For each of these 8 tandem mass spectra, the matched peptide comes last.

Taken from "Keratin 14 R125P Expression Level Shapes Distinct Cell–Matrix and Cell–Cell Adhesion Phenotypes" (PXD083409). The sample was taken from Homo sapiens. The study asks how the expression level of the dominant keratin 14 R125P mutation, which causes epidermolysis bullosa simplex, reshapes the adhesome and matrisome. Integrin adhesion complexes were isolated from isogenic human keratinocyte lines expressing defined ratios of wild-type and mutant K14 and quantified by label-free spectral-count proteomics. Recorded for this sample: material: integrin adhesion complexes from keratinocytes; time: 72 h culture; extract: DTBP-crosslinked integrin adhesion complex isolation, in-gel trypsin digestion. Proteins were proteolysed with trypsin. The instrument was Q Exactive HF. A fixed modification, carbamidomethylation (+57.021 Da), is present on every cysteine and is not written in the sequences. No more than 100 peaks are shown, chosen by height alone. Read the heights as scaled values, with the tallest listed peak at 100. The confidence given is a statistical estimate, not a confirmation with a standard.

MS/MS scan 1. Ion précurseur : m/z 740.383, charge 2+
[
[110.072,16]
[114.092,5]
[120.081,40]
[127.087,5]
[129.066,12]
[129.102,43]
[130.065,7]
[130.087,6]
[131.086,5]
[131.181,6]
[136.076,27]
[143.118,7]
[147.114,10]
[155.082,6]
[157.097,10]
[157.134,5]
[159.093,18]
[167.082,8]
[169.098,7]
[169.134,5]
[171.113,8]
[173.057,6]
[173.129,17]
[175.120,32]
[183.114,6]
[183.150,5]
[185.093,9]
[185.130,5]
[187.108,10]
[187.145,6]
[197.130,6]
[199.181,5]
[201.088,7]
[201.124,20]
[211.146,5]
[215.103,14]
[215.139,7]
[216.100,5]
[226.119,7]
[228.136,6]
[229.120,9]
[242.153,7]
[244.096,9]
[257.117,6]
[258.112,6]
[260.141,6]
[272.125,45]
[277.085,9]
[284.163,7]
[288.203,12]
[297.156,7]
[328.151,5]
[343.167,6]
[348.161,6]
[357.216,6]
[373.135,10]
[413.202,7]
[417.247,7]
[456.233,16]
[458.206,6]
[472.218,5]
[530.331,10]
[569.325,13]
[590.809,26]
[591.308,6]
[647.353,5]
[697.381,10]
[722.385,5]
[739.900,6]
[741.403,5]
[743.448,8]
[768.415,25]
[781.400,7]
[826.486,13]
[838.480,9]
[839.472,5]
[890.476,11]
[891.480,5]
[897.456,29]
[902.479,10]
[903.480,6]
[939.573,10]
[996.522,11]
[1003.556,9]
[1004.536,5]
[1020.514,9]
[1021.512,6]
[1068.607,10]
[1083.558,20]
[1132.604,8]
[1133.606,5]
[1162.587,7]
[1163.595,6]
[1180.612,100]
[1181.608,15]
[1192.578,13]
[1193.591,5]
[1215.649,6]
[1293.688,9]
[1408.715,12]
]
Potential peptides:
  SIM(+15.99)ELM(+15.99)NVLELR (90%)
Monoisotopic mass: 1478.7473 Da | Species: Homo sapiens
Ion assignments:
175.120,y1
288.203,y2
417.247,y3
530.331,y4
743.448,y6
890.476,y7
1003.556,y8
1132.604,y9
201.124,b2
348.161,b3
1192.578,b10
826.486,y7-CH4SO
1068.607,y9-CH4SO
1215.649,y10-CH4SO
183.114,b2-H2O
284.163,b3-CH4SO
413.202,b4-CH4SO
173.129,a2
891.480,y7 isotope
1133.606,y9 isotope
1193.591,b10 isotope

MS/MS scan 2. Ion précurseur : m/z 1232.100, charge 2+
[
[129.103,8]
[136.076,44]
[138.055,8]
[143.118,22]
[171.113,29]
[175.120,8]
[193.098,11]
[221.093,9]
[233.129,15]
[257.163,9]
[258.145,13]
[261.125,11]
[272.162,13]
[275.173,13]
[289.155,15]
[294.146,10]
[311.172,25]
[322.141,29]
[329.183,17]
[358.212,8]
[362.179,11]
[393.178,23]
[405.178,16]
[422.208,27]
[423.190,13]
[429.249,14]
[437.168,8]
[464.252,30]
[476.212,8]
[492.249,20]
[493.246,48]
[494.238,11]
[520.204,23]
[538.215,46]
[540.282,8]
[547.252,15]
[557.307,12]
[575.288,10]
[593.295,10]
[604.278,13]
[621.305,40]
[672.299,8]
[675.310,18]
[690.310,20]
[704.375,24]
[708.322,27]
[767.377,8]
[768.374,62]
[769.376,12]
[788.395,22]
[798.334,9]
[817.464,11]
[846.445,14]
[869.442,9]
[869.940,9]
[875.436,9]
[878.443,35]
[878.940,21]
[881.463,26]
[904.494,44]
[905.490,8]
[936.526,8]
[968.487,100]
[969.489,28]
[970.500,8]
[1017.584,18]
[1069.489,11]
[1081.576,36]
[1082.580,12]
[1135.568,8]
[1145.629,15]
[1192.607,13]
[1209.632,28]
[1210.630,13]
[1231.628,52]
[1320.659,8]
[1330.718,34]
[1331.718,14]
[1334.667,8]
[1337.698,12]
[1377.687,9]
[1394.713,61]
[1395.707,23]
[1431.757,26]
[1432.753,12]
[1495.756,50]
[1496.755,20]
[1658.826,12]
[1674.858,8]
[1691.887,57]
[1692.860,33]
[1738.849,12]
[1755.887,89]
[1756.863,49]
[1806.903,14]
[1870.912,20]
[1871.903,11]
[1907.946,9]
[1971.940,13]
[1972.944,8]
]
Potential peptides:
  AVTGYTDPYTGQQISLFQAM(+15.99)QK (99%)
Monoisotopic mass: 2462.1788 Da | Species: Homo sapiens
Ion assignments:
275.173,y2
422.208,y3
493.246,y4
621.305,y5
768.374,y6
881.463,y7
968.487,y8
1081.576,y9
1209.632,y10
1337.698,y11
1394.713,y12
1495.756,y13
1658.826,y14
1755.887,y15
878.443,y15²⁺
1870.912,y16
1971.940,y17
171.113,b2
272.162,b3
329.183,b4
492.249,b5
593.295,b6
708.322,b7
1069.489,b10
129.103,y1-H2O
257.163,y2-H2O
258.145,y2-NH3
358.212,y3-CH4SO
405.178,y3-NH3
429.249,y4-CH4SO
557.307,y5-CH4SO
604.278,y5-NH3
704.375,y6-CH4SO
817.464,y7-CH4SO
904.494,y8-CH4SO
1145.629,y10-CH4SO
1192.607,y10-NH3
1320.659,y11-NH3
1330.718,y12-CH4SO
1377.687,y12-NH3
1431.757,y13-CH4SO
1691.887,y15-CH4SO
1738.849,y15-NH3
846.445,y15-CH4SO²⁺
869.442,y15-H2O²⁺
1806.903,y16-CH4SO
1907.946,y17-CH4SO
311.172,b4-H2O
575.288,b6-H2O
690.310,b7-H2O
143.118,a2
464.252,a5
193.098,GY-CO internal
221.093,GY internal
233.129,PY-CO internal
261.125,PY internal
322.141,TGY internal
423.190,TGYT internal
437.168,GYTD internal
547.252,PYTGQ internal
675.310,PYTGQQ internal
136.076,imm. Y
769.376,y6 isotope
869.940,y15-H2O²⁺ isotope
878.940,y15²⁺ isotope
905.490,y8-CH4SO isotope
969.489,y8 isotope
970.500,y8 2nd isotope
1082.580,y9 isotope
1210.630,y10 isotope
1331.718,y12-CH4SO isotope
1395.707,y12 isotope
1432.753,y13-CH4SO isotope
1496.755,y13 isotope
1871.903,y16 isotope
1972.944,y17 isotope

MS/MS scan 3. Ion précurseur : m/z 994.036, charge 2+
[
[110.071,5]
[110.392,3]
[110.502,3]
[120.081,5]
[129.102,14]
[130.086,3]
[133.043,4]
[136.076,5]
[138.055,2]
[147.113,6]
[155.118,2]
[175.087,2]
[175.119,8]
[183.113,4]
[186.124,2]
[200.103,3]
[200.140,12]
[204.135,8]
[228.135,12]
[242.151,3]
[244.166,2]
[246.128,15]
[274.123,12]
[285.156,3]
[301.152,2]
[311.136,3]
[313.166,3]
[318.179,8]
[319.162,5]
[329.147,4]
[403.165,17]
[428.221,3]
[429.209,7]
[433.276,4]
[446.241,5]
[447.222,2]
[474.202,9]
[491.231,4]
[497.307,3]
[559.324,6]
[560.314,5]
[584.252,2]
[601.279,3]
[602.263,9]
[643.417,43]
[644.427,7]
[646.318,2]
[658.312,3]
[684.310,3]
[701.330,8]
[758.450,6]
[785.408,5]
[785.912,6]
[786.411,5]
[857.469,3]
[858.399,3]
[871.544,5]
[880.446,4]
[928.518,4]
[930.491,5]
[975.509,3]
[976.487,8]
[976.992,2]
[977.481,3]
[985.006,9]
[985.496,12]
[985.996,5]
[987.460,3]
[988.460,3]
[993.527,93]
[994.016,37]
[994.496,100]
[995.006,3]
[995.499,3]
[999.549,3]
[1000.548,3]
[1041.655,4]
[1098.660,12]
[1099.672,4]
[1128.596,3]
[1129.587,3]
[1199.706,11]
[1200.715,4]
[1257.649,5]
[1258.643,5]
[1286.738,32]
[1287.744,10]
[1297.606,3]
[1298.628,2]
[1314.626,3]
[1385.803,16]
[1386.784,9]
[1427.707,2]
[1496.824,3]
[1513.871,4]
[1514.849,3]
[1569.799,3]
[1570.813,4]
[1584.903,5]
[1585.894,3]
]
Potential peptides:
  CLEAQVSTGGIIDPLTGKK (98%)
Monoisotopic mass: 1986.0456 Da | Species: Homo sapiens
Ion assignments:
147.113,y1
433.276,y4
643.417,y6
758.450,y7
1098.660,y11
1199.706,y12
1286.738,y13
1385.803,y14
1513.871,y15
1584.903,y16
857.469,y17²⁺
274.123,b2
403.165,b3
474.202,b4
602.263,b5
701.330,b6
129.102,y1-H2O
130.086,y1-NH3
1496.824,y15-NH3
584.252,b5-H2O
684.310,b6-NH3
133.043,a1
246.128,a2
186.124,GK internal
200.103,AQ internal
200.140,QV-CO internal
228.135,QV internal
311.136,EAQ-H2O internal
329.147,EAQ internal
497.307,PLTGK internal
1099.672,y11 isotope
1200.715,y12 isotope
1287.744,y13 isotope
1585.894,y16 isotope

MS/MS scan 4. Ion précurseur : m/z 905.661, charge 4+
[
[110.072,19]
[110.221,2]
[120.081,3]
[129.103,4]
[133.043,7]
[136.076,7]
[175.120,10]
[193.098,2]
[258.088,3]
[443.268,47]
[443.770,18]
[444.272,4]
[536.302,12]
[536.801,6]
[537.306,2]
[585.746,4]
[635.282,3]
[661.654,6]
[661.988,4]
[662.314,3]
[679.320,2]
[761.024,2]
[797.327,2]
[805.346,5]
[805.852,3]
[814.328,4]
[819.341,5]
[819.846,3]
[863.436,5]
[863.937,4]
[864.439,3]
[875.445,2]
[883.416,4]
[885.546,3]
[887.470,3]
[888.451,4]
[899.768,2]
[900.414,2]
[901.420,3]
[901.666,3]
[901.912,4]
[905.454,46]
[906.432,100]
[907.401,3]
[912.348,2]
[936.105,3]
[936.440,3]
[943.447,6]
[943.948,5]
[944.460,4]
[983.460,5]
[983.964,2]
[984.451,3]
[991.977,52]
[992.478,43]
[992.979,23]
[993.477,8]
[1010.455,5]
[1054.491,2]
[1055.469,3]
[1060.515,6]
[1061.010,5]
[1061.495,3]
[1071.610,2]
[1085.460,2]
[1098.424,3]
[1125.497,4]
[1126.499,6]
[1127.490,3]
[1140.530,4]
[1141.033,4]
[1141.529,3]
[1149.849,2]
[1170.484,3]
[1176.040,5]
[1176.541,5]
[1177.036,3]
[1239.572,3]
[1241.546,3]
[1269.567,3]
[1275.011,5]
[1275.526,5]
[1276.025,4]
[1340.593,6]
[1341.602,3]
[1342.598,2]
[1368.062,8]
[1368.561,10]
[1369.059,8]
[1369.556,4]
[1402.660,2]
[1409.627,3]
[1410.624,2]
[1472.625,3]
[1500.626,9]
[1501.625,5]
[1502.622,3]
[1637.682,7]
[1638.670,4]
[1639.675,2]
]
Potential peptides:
  GYCNRYPVCVACHPCFQTYDADLREQALR (99%)
Monoisotopic mass: 3618.6013 Da | Species: Homo sapiens
Ion assignments:
175.120,y1
885.546,y7
443.268,y7²⁺
1071.610,y9
536.302,y9²⁺
863.436,y14²⁺
943.447,y15²⁺
991.977,y16²⁺
661.654,y16³⁺
1060.515,y17²⁺
1140.530,y18²⁺
1176.040,y19²⁺
936.105,y23³⁺
814.328,b6
1010.455,b8
1170.484,b9
585.746,b9²⁺
1269.567,b10
635.282,b10²⁺
1340.593,b11
1500.626,b12
1637.682,b13
819.341,b13²⁺
1085.460,b17²⁺
1275.011,b20²⁺
1368.062,b22²⁺
983.460,y16-NH3²⁺
193.098,a2
1472.625,a12
901.420,precursor-NH3⁴⁺
110.072,imm. H
120.081,imm. F
133.043,imm. C(cam)
136.076,imm. Y
443.770,y7²⁺ isotope
444.272,y7²⁺ 2nd isotope
536.801,y9²⁺ isotope
537.306,y9²⁺ 2nd isotope
661.988,y16³⁺ isotope
819.846,b13²⁺ isotope
863.937,y14²⁺ isotope
864.439,y14²⁺ 2nd isotope
901.666,precursor-NH3⁴⁺ isotope
901.912,precursor-NH3⁴⁺ 2nd isotope
936.440,y23³⁺ isotope
943.948,y15²⁺ isotope
983.964,y16-NH3²⁺ isotope
992.478,y16²⁺ isotope
992.979,y16²⁺ 2nd isotope
993.477,y16²⁺ 3rd isotope
1061.010,y17²⁺ isotope
1141.033,y18²⁺ isotope
1141.529,y18²⁺ 2nd isotope
1176.541,y19²⁺ isotope
1177.036,y19²⁺ 2nd isotope
1341.602,b11 isotope
1342.598,b11 2nd isotope
1368.561,b22²⁺ isotope
1369.059,b22²⁺ 2nd isotope
1369.556,b22²⁺ 3rd isotope
1501.625,b12 isotope
1502.622,b12 2nd isotope

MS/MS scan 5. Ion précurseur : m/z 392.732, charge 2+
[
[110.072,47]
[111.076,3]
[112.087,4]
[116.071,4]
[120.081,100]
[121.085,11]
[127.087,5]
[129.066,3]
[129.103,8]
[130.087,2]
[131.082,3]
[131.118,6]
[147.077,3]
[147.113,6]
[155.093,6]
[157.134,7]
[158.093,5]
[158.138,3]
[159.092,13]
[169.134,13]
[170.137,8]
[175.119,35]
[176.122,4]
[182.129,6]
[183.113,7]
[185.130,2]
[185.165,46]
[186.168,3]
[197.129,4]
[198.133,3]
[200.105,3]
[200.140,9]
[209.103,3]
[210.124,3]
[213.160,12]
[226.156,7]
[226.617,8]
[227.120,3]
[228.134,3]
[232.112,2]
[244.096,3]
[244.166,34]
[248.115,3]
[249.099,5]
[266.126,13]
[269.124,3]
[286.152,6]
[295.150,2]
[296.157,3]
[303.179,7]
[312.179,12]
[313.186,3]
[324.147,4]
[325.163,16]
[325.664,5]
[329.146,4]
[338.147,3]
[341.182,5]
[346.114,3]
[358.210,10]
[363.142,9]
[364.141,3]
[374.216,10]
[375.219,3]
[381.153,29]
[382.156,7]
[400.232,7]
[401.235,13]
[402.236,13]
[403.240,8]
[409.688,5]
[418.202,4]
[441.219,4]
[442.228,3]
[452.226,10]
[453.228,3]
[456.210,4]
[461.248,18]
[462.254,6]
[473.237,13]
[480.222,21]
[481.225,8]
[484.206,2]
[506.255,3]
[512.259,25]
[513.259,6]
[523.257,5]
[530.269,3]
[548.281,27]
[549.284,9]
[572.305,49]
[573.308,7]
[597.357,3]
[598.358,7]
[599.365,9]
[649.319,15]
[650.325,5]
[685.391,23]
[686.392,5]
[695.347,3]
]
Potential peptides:
  VLVDNPK (99%)
Monoisotopic mass: 783.4491 Da | Species: Homo sapiens
Ion assignments:
147.113,y1
244.166,y2
358.210,y3
473.237,y4
572.305,y5
685.391,y6
213.160,b2
129.103,y1-H2O
130.087,y1-NH3
226.156,y2-H2O
341.182,y3-NH3
456.210,y4-NH3
185.165,a2
329.146,VDN internal
442.228,LVDN internal
186.168,a2 isotope
573.308,y5 isotope
686.392,y6 isotope

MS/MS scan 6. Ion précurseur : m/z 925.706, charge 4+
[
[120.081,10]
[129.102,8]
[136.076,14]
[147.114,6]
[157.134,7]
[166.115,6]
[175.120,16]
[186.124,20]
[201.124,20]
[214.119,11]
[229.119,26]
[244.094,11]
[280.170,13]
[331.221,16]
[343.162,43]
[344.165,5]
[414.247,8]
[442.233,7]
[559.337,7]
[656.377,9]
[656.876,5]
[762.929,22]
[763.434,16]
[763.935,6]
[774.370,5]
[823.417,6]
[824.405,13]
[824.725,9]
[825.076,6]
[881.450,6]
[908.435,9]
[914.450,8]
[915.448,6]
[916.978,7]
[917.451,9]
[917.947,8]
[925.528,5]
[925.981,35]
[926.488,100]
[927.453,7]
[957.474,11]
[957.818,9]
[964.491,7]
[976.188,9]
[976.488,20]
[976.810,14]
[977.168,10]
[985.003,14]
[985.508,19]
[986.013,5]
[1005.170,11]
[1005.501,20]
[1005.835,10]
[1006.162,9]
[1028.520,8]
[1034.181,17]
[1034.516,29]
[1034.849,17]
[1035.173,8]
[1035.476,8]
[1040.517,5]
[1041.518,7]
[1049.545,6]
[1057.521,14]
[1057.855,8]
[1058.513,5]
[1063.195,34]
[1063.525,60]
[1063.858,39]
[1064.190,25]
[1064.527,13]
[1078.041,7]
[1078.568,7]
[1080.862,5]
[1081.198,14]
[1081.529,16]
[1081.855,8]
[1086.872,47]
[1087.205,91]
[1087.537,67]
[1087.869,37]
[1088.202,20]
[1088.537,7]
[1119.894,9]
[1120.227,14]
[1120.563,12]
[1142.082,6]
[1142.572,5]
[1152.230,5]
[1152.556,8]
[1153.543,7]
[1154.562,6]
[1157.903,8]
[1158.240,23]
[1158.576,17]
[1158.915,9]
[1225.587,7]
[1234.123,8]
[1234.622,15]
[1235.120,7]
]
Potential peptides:
  VENVASSSGPM(+15.99)RWWQSQNDVNPVSLQLDLDRR (99%)
Monoisotopic mass: 3698.7860 Da | Species: Homo sapiens
Ion assignments:
175.120,y1
331.221,y2
166.115,y2²⁺
559.337,y4
280.170,y4²⁺
656.377,y11²⁺
762.929,y13²⁺
985.003,y17²⁺
1142.082,y19²⁺
1005.170,y25³⁺
1034.181,y26³⁺
1063.195,y27³⁺
1086.872,y28³⁺
1119.894,y29³⁺
1157.903,y30³⁺
229.119,b2
343.162,b3
442.233,b4
774.370,b8
976.488,y17-NH3²⁺
1040.517,y18-NH3²⁺
201.124,a2
186.124,NV-CO internal
214.119,NV internal
244.094,EN internal
344.165,b3 isotope
656.876,y11²⁺ isotope
763.434,y13²⁺ isotope
763.935,y13²⁺ 2nd isotope
985.508,y17²⁺ isotope
986.013,y17²⁺ 2nd isotope
1005.501,y25³⁺ isotope
1005.835,y25³⁺ 2nd isotope
1006.162,y25³⁺ 3rd isotope
1034.516,y26³⁺ isotope
1034.849,y26³⁺ 2nd isotope
1063.525,y27³⁺ isotope
1063.858,y27³⁺ 2nd isotope
1064.190,y27³⁺ 3rd isotope
1087.205,y28³⁺ isotope
1087.537,y28³⁺ 2nd isotope
1087.869,y28³⁺ 3rd isotope
1120.227,y29³⁺ isotope
1120.563,y29³⁺ 2nd isotope
1158.240,y30³⁺ isotope
1158.576,y30³⁺ 2nd isotope
1158.915,y30³⁺ 3rd isotope

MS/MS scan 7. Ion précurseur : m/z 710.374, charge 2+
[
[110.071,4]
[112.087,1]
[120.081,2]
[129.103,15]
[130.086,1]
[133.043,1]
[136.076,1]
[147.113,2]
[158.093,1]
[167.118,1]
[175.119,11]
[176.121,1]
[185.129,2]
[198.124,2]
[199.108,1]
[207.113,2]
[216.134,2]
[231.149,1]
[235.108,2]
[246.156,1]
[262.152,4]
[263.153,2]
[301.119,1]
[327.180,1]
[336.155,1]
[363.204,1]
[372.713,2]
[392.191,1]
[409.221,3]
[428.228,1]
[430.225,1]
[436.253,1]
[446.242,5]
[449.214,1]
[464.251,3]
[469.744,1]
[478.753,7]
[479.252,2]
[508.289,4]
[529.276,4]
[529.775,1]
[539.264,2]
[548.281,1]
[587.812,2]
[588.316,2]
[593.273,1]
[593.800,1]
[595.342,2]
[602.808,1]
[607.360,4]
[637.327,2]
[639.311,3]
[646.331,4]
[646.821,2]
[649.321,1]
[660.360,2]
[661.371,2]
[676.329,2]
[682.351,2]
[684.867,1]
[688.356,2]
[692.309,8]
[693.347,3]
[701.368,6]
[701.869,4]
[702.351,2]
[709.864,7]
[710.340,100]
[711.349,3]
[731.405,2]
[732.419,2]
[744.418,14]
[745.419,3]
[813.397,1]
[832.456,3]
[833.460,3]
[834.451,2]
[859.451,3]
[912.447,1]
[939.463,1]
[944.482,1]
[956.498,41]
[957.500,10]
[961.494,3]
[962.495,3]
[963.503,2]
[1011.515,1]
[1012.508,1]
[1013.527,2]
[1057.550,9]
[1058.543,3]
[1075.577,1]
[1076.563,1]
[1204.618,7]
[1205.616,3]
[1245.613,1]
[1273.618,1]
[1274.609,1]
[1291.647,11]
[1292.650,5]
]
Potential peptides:
  KSFTPDHVVYAR (99%)
Monoisotopic mass: 1418.7306 Da | Species: Homo sapiens
Ion assignments:
175.119,y1
246.156,y2
409.221,y3
508.289,y4
607.360,y5
744.418,y6
372.713,y6²⁺
859.451,y7
430.225,y7²⁺
956.498,y8
478.753,y8²⁺
1057.550,y9
529.276,y9²⁺
1204.618,y10
602.808,y10²⁺
1291.647,y11
646.331,y11²⁺
216.134,b2
363.204,b3
464.251,b4
676.329,b6
813.397,b7
912.447,b8
1011.515,b9
1245.613,b11
158.093,y1-NH3
392.191,y3-NH3
939.463,y8-NH3
469.744,y8-H2O²⁺
593.800,y10-H2O²⁺
1273.618,y11-H2O
637.327,y11-H2O²⁺
198.124,b2-H2O
199.108,b2-NH3
446.242,b4-H2O
436.253,a4
701.368,precursor-H2O²⁺
207.113,SF-CO internal
235.108,SF internal
336.155,SFT internal
449.214,PDHV internal
548.281,PDHVV internal
711.349,PDHVVY internal
110.071,imm. H
112.087,imm. R-NH3
120.081,imm. F
136.076,imm. Y
176.121,y1 isotope
479.252,y8²⁺ isotope
529.775,y9²⁺ isotope
701.869,precursor-H2O²⁺ isotope
745.419,y6 isotope
957.500,y8 isotope
1205.616,y10 isotope
1292.650,y11 isotope

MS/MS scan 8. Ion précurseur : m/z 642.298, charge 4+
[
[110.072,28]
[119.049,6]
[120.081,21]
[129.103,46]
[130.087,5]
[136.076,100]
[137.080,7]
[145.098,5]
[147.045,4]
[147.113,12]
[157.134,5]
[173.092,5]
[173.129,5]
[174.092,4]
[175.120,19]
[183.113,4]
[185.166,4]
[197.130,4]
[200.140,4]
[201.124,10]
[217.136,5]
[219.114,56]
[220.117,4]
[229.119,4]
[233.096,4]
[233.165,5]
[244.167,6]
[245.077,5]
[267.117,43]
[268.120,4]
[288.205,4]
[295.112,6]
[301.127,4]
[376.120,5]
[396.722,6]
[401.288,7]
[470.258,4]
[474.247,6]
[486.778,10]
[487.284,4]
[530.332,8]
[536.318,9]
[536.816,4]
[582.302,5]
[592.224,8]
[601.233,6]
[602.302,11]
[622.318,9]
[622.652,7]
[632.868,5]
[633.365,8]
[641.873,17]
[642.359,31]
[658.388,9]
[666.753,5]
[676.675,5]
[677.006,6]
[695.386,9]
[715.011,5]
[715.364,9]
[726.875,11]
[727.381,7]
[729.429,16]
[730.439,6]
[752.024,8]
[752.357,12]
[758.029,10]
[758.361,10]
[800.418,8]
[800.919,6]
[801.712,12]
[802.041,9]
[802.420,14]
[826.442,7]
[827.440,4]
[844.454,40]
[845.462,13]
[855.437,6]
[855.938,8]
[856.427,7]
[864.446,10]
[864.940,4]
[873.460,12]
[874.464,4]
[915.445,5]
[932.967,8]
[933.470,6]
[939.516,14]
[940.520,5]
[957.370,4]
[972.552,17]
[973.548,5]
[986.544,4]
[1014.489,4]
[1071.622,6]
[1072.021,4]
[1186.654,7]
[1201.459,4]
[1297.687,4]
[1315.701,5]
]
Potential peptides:
  YMEDYHQFHEDVKDAQELLR (99%)
Monoisotopic mass: 2565.1594 Da | Species: Homo sapiens
Ion assignments:
175.120,y1
288.205,y2
401.288,y3
530.332,y4
658.388,y5
729.429,y6
844.454,y7
972.552,y8
486.778,y8²⁺
1071.622,y9
536.318,y9²⁺
1186.654,y10
1315.701,y11
726.875,y12²⁺
800.418,y13²⁺
864.446,y14²⁺
932.967,y15²⁺
622.318,y15³⁺
1014.489,y16²⁺
676.675,y16³⁺
1072.021,y17²⁺
715.011,y17³⁺
758.029,y18³⁺
801.712,y19³⁺
295.112,b2
826.442,y7-H2O
1297.687,y11-H2O
855.437,y14-H2O²⁺
855.938,y14-NH3²⁺
267.117,a2
245.077,ED internal
376.120,MED internal
110.072,imm. H
120.081,imm. F
136.076,imm. Y
137.080,imm. Y isotope
268.120,a2 isotope
487.284,y8²⁺ isotope
536.816,y9²⁺ isotope
622.652,y15³⁺ isotope
677.006,y16³⁺ isotope
727.381,y12²⁺ isotope
758.361,y18³⁺ isotope
800.919,y13²⁺ isotope
802.041,y19³⁺ isotope
827.440,y7-H2O isotope
845.462,y7 isotope
933.470,y15²⁺ isotope
973.548,y8 isotope